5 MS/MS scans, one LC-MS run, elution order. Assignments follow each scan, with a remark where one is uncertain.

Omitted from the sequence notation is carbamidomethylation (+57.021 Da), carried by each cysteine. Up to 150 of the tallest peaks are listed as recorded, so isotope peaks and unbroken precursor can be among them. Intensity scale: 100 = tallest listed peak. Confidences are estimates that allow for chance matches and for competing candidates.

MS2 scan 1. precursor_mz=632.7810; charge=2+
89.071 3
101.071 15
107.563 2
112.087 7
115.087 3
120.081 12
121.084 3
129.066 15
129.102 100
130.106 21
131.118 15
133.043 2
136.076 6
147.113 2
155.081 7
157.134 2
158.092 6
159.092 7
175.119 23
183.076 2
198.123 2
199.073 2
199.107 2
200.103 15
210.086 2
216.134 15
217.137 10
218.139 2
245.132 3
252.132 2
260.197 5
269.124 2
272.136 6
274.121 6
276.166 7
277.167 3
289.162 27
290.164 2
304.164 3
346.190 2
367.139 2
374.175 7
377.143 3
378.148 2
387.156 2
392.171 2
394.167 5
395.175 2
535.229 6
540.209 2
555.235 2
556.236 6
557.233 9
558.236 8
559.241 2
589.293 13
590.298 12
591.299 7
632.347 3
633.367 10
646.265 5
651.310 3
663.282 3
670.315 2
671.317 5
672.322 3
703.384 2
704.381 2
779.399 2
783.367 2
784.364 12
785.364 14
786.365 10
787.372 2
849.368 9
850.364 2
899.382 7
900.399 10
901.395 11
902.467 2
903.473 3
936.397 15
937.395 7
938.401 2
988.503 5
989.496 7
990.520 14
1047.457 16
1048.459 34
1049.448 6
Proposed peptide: GAAQSWQMDNR selected as M+1
Posterior probability: 0.99
Close rivals: none found
Molecular formula: C51H78N18O18S | Share of listed intensity explained: 25% | Backbone bonds with an ion: 8 of 10 | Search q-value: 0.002 | Source protein: 3-hydroxyisobutyrate dehydrogenase (SAMN04488557_4155, A0A1I7NWW6) | Residues: 211-221
Interpreted peaks:
ion	m/z
a2+	101.071
immonium R-NH3	112.087
b2+	129.066
y1-NH3+	158.092
immonium W	159.092
y1+	175.119
b3+	200.103
y2-NH3+	272.136
y2+	289.162
y2+ 13C	290.164
y4+	535.229
y5-NH3+	646.265
y5+	663.282
y6+	849.368
y6+ 13C	850.364
y7+	936.397
y7+ 13C	937.395
y7+ 13C2	938.401

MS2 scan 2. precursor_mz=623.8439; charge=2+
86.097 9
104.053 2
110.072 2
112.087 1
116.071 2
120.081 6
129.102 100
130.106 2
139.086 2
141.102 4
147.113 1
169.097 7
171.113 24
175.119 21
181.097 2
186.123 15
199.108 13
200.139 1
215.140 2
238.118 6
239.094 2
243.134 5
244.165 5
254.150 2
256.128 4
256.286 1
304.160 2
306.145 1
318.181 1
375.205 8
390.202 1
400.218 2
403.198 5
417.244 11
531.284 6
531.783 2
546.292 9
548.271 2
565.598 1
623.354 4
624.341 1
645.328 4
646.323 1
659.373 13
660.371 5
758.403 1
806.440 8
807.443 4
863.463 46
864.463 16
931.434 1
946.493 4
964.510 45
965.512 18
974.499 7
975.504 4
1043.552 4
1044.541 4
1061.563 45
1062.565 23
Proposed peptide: no reliable match

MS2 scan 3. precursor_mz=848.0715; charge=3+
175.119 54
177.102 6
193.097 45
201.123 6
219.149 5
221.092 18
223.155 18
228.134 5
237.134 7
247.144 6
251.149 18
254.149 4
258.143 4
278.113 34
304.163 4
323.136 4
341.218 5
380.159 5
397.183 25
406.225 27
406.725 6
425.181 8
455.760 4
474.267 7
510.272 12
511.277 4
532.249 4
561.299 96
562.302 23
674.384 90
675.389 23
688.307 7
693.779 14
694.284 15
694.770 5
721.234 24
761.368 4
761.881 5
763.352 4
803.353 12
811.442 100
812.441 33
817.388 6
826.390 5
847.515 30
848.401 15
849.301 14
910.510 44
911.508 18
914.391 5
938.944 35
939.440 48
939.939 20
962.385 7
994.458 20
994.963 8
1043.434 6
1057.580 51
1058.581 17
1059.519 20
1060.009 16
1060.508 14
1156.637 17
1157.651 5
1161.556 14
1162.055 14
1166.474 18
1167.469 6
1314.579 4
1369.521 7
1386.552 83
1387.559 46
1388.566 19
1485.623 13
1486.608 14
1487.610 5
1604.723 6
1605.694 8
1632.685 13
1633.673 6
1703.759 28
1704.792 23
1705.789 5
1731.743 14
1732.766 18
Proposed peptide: GYGFIQPEEGGNDVFVHISAVER plus a sodium ion in place of a proton (+21.982 Da), site not determined
Posterior probability: 0.90
Close rivals: none found
Source protein: Cold-shock DNA-binding protein family (SAMN04488557_2673, A0A1I7NPY7) | Residues: 14-36
Interpreted peaks:
ion	m/z
y1+	175.119
a2+	193.097
IS internal	201.123
VF-CO internal	219.149
b2+	221.092
HI-CO internal	223.155
VH internal	237.134
VF internal	247.144
HI internal	251.149
SAV internal	258.143
b3+	278.113
y2+	304.163
y7++	406.225
y7++ 13C	406.725
b4+	425.181
y8++	455.760
y4+	474.267
y5+	561.299
y5+ 13C	562.302
y6+	674.384
y6+ 13C	675.389
y7+	811.442
y7+ 13C	812.441
y8+	910.510
y8+ 13C	911.508
b8+	914.391
y17++	938.944
y17++ 13C	939.440
y17++ 13C2	939.939
y18-NH3++	994.458
y18-NH3++ 13C	994.963
b9+	1043.434
y9+	1057.580
y9+ 13C	1058.581
y19++	1059.519
y10+	1156.637
y10+ 13C	1157.651
y21++	1161.556
y21++ 13C	1162.055
b13-NH3+	1369.521
b13+	1386.552
b13+ 13C	1387.559
b13+ 13C2	1388.566
b14+	1485.623
b15+	1632.685
a16+	1703.759
b16+	1731.743

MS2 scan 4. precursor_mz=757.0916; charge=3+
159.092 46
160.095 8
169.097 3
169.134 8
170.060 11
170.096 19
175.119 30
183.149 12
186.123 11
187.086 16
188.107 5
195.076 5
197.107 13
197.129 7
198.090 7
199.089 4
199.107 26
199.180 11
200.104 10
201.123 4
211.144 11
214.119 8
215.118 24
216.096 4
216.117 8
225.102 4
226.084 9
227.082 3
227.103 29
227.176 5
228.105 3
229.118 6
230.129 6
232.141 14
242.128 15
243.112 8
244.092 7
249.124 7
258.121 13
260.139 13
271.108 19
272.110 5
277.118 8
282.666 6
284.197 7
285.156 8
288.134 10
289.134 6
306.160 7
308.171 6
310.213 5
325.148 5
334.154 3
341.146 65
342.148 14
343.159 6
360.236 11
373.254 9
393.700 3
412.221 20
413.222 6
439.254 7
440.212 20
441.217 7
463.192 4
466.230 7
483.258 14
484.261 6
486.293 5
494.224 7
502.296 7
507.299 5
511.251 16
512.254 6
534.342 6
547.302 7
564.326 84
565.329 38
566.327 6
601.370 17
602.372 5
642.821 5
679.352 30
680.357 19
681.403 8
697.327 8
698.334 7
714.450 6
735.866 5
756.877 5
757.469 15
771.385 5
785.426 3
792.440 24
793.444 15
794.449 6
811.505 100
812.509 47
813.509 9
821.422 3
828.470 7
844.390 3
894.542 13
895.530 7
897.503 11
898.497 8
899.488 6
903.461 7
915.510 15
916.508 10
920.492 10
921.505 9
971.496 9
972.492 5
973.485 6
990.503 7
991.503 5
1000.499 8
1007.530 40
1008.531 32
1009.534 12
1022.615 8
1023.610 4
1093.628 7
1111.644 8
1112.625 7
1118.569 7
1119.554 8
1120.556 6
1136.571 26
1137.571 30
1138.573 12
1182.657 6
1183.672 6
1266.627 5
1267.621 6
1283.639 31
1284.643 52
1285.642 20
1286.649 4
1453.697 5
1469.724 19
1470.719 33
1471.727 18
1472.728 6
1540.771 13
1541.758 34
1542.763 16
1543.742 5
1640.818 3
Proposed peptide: LIGLHFFSPVAQM(ox)PLVEVVR selected as M+1
Posterior probability: 0.98
Close rivals: none found
Molecular formula: C107H170N26O26S | Share of listed intensity explained: 18% | Backbone bonds with an ion: 14 of 19 | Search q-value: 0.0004 | Source protein: enoyl-CoA hydratase (SAMN04488557_4121, A0A1I7NWQ2) | Residues: 448-467
Interpreted peaks:
ion	m/z
y1+	175.119
a2+	199.180
b2+	227.176
b3+	284.197
y3+	373.254
y4+	502.296
b5+	534.342
b10-H2O++	547.302
y5+	601.370
y5+ 13C	602.372
b6+	681.403
y6+	714.450
y14-H2O++	785.426
y7+	811.505
y7+ 13C	812.509
y7+ 13C2	813.509
b7+	828.470
y8-CH4SO+	894.542
b8-H2O+	897.503
b8+	915.510
b8+ 13C	916.508
b10-H2O+	1093.628
b10+	1111.644
b11+	1182.657

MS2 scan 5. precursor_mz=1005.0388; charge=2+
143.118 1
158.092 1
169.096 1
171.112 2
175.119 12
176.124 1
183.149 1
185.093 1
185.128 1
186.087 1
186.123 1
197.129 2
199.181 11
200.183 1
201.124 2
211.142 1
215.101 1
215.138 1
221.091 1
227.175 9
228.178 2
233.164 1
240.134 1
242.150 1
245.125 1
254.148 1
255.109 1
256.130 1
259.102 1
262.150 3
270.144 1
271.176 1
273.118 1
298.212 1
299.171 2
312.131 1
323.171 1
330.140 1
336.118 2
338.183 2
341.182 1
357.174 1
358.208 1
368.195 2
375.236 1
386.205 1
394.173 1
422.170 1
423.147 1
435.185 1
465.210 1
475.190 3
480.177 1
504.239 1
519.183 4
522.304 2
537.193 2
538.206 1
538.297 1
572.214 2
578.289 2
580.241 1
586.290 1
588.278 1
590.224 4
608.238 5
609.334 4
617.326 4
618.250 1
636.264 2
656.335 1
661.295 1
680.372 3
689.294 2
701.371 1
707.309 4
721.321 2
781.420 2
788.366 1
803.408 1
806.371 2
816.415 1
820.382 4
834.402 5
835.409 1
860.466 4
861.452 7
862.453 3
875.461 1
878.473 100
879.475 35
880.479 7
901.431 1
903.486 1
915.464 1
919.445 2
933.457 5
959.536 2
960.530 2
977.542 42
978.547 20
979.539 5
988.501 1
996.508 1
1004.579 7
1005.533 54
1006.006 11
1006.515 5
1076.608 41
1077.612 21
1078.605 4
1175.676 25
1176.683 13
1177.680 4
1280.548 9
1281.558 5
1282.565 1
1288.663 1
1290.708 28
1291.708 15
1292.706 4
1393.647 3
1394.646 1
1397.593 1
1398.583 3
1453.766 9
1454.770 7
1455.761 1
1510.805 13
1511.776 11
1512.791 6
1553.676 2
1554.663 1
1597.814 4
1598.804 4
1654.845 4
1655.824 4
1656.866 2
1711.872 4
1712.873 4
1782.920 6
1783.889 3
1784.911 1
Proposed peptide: no reliable match

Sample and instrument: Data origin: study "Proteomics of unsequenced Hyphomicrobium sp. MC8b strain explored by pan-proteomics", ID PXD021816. Species of origin: Hyphomicrobium sp. MC8b. Differential label-free shotgun proteomics of the unsequenced dichloromethane-degrading bacterium Hyphomicrobium sp. MC8b grown with dichloromethane or methanol as sole carbon source (five biological replicates each in the study), searched against a pan-proteome database of 13 Hyphomicrobium genomes. The aim was to identify proteins needed for dichloromethane degradation, notably the DcmA dehalogenase. Proteolysis was carried out with trypsin. MS instrument: Q Exactive HF.